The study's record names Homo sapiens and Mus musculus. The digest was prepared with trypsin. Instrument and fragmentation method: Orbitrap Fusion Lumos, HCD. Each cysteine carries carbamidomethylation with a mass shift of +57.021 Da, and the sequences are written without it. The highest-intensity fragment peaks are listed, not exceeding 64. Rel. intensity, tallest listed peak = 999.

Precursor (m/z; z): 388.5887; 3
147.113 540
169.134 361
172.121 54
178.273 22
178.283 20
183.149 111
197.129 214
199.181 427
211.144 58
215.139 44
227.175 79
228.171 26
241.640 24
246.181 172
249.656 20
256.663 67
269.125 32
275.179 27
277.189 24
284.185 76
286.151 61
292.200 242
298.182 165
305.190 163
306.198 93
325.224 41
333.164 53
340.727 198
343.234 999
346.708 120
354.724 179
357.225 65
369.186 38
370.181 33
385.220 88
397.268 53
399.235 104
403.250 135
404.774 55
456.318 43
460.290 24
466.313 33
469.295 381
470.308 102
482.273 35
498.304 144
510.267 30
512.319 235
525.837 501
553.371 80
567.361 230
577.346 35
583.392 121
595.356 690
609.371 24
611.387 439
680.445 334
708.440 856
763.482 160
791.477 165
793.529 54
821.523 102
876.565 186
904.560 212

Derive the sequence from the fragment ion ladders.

The precursor ion (m/z 388.5887, charge 3+) has a neutral mass of 1162.744 Da.

The y ions, taken from the C-terminus, build up from water plus a proton (19.018):
y1 147.113: +128.095 = K
y2 246.181: +99.068 = V
y3 343.234: +97.053 = P
y4 456.318: +113.084 = L/I
y5 553.371: +97.053 = P
Going from the last y ion to the whole peptide (MH+): 610.38 = a gap, not read here

In the b series, reading runs from the N-terminus and begins at a proton (1.007):
b2 227.175: +226.168 = perhaps L/I + L/I
b4 512.319: +285.144 = maybe E + R, or V + W; order not shown
b5 611.387: +99.068 = V
b6 708.440: +97.053 = P
b7 821.523: +113.083 = L/I
How far from the last b ion to MH+ minus water? 324.22 = a gap, not read here

Combined: [226.168 Da][285.144 Da]VPLPVK. These steps give only the mass of each gap. Each L may be isoleucine.

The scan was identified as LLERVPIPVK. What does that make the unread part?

LL accounts for the 226.168 gap (calc. 226.168).
ER accounts for the 285.144 gap (calc. 285.144).
The whole peptide comes to 1162.744 Da, against 1162.744 measured.

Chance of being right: 0.99
Annotated peaks:
147.11,y1
246.18,y2
343.23,y3
172.12,y3++
456.32,y4
553.37,y5
277.19,y5++
404.77,y7++
469.30,y8++
525.84,y9++
227.18,b2
512.32,b4
256.66,b4++
611.39,b5
306.20,b5++
708.44,b6
354.72,b6++
821.52,b7
228.17,y2-H2O
325.22,y3-H2O
460.29,y8-H2O++
199.18,a2
583.39,a5
680.45,a6
793.53,a7
169.13,internal-VP-CO
183.15,internal-PI-CO
197.13,internal-VP
211.14,internal-PI
286.15,internal-ER
385.22,internal-ERV
399.24,internal-LER
466.31,internal-RVPI
482.27,internal-ERVP
498.30,internal-LERV